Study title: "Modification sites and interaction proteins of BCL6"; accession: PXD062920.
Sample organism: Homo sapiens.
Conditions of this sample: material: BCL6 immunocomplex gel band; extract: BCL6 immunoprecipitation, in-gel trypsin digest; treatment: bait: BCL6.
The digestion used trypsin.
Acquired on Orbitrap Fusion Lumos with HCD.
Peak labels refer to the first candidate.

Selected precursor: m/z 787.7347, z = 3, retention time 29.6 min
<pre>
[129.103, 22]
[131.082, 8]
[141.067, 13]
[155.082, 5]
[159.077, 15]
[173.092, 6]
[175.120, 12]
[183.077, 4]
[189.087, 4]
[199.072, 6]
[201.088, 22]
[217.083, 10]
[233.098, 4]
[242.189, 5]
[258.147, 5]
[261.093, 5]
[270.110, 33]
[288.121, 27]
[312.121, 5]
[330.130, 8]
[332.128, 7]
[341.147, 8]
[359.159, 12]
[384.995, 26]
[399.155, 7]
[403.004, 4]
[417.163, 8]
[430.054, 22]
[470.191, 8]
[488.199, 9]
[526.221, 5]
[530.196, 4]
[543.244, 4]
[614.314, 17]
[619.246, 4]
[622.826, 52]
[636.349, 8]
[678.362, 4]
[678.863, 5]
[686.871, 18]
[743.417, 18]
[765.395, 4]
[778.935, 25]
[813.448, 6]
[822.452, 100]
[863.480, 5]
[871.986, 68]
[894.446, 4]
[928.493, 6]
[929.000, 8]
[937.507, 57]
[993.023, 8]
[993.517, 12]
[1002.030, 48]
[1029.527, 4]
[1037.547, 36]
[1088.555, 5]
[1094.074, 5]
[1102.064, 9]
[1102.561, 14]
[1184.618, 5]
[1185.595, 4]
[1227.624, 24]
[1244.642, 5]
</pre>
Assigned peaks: y1+ +R (175.12), y5+ (636.35), y6+ +E (765.40), y10+ (1244.64), y10++ (622.83), y11++ +K (686.87), y12++ +I (743.42), y13++ +A (778.94), y14++ +S (822.45), y15++ +V (871.99), y16++ +M (937.51), y17++ +E (1002.03), y18++ +A (1037.55), y19++ +E (1102.06), b2+ +AS (159.08), b3+ +E (288.12), b4+ +A (359.16), b5+ +E (488.20), b6+ +M (619.25), b18++ (993.52), y10-NH3+ (1227.62), y10-NH3++ (614.31), y11-NH3++ (678.36), y14-H2O++ (813.45), y15-NH3++ (863.48), y16-H2O++ (928.49), y16-NH3++ (929.00), y17-H2O++ (993.02), b2-H2O+ (141.07), b3-H2O+ (270.11), b4-H2O+ (341.15), b5-H2O+ (470.19), a2+ (131.08), internal-EA-CO (173.09), internal-EA-H2O (183.08), internal-SE-CO (189.09), internal-SE-H2O (199.07), internal-EA (201.09), internal-SE (217.08), internal-EM-CO (233.10), internal-IK (242.19), internal-VSA (258.15), internal-EM (261.09), internal-EAE-H2O (312.12), internal-EAE (330.13), internal-AEM (332.13), internal-SEAE (417.16), y11-NH3++ isotope (678.86), y19++ isotope (1102.56)
First choice: ASEAEMVSAIKPPREEFLNSR
Confidence: 0.99
Mods: none | Precursor mass error: +1.2 ppm | Backbone bonds with an ion: 14 of 20 | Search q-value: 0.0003 | Protein: B-cell lymphoma 6 protein (BCL6, P41182) | Protein's organism: Homo sapiens